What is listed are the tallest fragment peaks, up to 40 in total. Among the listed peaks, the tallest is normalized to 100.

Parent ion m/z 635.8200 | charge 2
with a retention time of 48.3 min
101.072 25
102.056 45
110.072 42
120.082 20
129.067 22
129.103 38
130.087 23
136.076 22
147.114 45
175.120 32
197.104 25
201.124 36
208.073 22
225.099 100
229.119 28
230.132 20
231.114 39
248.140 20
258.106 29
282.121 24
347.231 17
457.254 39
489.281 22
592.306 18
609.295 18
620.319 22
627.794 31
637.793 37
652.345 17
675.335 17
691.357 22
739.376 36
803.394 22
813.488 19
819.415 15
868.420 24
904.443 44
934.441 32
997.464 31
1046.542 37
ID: SHGVDEAVESLK
Conf.: 90%
Molecular formula: C53H87N15O21
Theoretical neutral mass: 1269.6201 Da
Bond coverage: 5 of 11
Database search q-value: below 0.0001
Species: Candida albicans
Fragment ions:
- imm(E), 102.06
- imm(H), 110.07
- y1-18, 129.10
- y1-17, 130.09
- y1, 147.11
- a2, 197.10
- b2, 225.10
- b3, 282.12
- y3, 347.23
- y11^2+, 592.31
- y10, 1046.54

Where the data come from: This sample is of Candida albicans origin. The sample: material: isolated mitochondria; extract: FASP trypsin digest. The peptides result from digestion with trypsin. Tandem mass spectra were obtained on LTQ Orbitrap Elite by means of HCD fragmentation.